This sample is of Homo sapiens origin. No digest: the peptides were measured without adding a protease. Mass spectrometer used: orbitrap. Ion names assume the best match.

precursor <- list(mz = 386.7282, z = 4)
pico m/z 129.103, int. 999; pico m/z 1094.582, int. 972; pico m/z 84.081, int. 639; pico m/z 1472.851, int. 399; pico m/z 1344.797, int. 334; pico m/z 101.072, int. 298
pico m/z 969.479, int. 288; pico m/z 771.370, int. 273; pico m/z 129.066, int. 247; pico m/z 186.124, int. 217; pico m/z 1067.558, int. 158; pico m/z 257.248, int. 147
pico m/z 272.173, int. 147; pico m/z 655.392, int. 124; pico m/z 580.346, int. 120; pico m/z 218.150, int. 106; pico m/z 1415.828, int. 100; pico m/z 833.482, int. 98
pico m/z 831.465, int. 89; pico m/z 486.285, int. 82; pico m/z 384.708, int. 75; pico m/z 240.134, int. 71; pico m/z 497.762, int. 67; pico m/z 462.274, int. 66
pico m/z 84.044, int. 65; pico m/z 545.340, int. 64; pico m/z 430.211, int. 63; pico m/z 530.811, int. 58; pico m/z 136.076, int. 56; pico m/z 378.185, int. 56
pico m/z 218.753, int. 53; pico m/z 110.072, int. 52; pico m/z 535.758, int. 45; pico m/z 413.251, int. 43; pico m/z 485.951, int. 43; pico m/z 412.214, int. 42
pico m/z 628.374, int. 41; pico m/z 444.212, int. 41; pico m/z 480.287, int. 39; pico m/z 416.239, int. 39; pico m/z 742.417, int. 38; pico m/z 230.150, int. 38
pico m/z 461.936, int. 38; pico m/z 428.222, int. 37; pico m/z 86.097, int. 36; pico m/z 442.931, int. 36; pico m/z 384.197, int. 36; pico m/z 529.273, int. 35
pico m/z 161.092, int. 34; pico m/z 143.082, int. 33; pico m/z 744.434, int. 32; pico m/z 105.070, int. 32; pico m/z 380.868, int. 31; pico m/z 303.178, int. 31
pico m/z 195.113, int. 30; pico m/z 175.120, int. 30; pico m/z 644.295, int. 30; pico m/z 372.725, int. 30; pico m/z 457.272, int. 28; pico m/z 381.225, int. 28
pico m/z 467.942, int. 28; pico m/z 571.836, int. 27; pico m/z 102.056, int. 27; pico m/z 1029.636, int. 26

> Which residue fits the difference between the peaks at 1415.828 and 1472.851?
The step is 57.023; glycine (G) has residue mass 57.021 and matches it.

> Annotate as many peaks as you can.
- y2 +KA, 218.150
- y5 +KAQ, 545.340
- y7 +AQ, 744.434
- y7^2, 372.725
- y8 +S, 831.465
- y8^2, 416.239
- y9^2 +K, 480.287
- y10^2 +T, 530.811
- y11^2 +V, 580.346
- y13 +GK, 1344.797
- y14 +A, 1415.828
- y15 +G, 1472.851
- b2 +AG, 129.066
- y11-NH3^2, 571.836
- a2, 101.072
- imm(Q-NH3), 84.044
- imm(K-NH3), 84.081

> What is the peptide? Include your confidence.
AGAGKVTKSAQKAQKA
Est. probability: 99%
Not ruled out: -